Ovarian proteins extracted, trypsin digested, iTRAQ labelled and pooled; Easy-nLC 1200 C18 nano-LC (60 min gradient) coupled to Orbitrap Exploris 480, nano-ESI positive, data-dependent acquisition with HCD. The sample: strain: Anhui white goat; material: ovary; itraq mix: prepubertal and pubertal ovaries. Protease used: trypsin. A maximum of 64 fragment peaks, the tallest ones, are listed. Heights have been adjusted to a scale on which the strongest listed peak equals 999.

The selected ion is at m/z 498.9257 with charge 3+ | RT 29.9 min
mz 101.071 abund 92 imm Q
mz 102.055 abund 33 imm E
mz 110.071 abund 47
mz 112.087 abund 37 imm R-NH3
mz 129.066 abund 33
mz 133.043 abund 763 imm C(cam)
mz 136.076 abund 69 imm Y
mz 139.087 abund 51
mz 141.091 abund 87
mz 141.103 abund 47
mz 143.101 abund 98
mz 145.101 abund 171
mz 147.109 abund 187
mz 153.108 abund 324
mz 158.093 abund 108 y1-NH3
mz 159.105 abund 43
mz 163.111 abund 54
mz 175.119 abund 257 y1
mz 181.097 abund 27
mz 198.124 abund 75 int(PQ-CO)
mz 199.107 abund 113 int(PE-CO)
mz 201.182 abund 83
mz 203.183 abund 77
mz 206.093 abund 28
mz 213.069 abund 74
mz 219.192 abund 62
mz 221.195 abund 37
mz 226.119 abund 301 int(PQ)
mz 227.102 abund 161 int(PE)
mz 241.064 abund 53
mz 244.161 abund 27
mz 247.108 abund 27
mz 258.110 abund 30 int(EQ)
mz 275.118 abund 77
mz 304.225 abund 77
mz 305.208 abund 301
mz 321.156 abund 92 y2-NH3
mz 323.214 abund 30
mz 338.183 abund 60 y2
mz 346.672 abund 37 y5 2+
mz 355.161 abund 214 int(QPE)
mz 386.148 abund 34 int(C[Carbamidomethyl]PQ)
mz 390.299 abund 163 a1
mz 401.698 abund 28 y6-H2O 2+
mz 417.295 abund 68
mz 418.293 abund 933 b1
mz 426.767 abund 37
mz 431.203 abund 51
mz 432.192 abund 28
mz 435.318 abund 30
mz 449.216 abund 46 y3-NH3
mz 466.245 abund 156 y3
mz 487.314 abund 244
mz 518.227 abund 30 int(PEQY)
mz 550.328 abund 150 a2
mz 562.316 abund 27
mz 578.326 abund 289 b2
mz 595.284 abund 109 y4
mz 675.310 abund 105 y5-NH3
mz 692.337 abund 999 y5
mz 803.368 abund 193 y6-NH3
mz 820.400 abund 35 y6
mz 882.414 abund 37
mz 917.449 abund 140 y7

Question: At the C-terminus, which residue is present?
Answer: R, arginine.

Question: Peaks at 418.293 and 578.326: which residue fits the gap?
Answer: The gap is 160.033, which matches cysteine (C) with carbamidomethylation, residue mass 160.031.

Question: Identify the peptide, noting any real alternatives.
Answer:
- [iTRAQ8plex]-IC[Carbamidomethyl]PQPEQYR | 99%

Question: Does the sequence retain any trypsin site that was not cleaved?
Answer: None.

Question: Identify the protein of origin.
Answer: Alpha-2-macroglobulin bait region domain-containing protein (A0A8C2NDC4), residues 628 to 636 (not unique: other genes encoding it, 1).